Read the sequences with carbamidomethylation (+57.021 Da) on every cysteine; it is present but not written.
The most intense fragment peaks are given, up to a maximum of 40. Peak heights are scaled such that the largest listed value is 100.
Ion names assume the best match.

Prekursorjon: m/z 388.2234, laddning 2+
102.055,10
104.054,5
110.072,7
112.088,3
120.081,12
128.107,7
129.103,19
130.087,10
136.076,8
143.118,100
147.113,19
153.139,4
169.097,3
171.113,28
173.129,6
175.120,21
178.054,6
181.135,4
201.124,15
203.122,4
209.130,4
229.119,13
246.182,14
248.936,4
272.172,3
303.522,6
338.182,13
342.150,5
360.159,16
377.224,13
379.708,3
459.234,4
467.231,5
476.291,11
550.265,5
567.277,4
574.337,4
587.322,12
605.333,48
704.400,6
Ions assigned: 147.113 = y1 +K, 246.182 = y2 +V, 377.224 = y3 +M, 476.291 = y4 +V, 605.333 = y5 +E, 704.400 = y6 +V, 171.113 = b2 +AV, 129.103 = y1-H2O, 130.087 = y1-NH3, 587.322 = y5-H2O, 143.118 = a2, 379.708 = parent-NH3++, 201.124 = internal VE-CO, 229.119 = internal VE, 342.150 = internal EVM-H2O, 360.159 = internal EVM, 102.055 = immonium E, 104.054 = immonium M
Possible identities:
- AVEVMVK (confidence 99%)
Mods: none; Monoisotopic mass: 774.4310 Da; Protein match: Small ribosomal subunit protein uS11 (rpsK, A0ABT6T9C1); Measured neutral mass: 774.432 Da

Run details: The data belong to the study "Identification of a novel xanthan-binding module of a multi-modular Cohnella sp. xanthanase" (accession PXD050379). The sample comes from Cohnella sp. Experimental condition: strain: 56 VKM B-36720; genome: JAZDQE000000000; material: culture supernatant (secretome); extract: in-gel tryptic digest. The sample was digested using trypsin. The mass spectrometer used was Q Exactive HF, with HCD as the fragmentation method.